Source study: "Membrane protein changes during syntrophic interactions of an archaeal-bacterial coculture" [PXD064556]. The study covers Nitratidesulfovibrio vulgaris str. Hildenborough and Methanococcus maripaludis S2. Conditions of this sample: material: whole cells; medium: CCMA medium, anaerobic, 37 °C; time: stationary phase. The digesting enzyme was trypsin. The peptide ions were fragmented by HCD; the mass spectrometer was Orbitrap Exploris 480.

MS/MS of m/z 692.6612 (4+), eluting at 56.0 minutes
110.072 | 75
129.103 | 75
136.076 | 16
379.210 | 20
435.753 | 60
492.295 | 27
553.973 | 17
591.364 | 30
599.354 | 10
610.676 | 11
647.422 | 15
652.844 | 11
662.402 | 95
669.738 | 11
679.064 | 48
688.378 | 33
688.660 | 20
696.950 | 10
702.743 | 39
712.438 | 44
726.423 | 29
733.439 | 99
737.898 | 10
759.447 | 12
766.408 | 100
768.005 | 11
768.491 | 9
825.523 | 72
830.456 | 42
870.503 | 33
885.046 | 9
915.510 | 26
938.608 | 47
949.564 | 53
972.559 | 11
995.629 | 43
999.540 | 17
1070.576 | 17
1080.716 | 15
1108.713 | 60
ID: SLRELLIIGLKGVAAYAEHAAVLGFR - confident, 99%
Share of listed intensity explained: 88% | Backbone bonds with an ion: 18 of 25 | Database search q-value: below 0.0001 | Organism: Nitratidesulfovibrio vulgaris | Measured neutral mass: 2766.616 Da
Peaks accounted for: 379.210 y3, 492.295 y4, 591.364 y5, 662.402 y6, 733.439 y7, 870.503 y8, 435.753 y8^2, 999.540 y9, 1070.576 y10, 652.844 y12^2, 737.898 y14^2, 766.408 y15^2, 830.456 y16^2, 553.973 y16^3, 915.510 y18^2, 610.676 y18^3, 599.354 b5, 712.438 b6, 825.523 b7, 938.608 b8, 995.629 b9, 1108.713 b10, 647.422 b12^2, 696.950 b13^2, 885.046 b17^2, 949.564 b18^2, 679.064 b19^3, 702.743 b20^3, 726.423 b21^3, 759.447 b22^3, 1080.716 a10, 110.072 Imm-H, 136.076 Imm-Y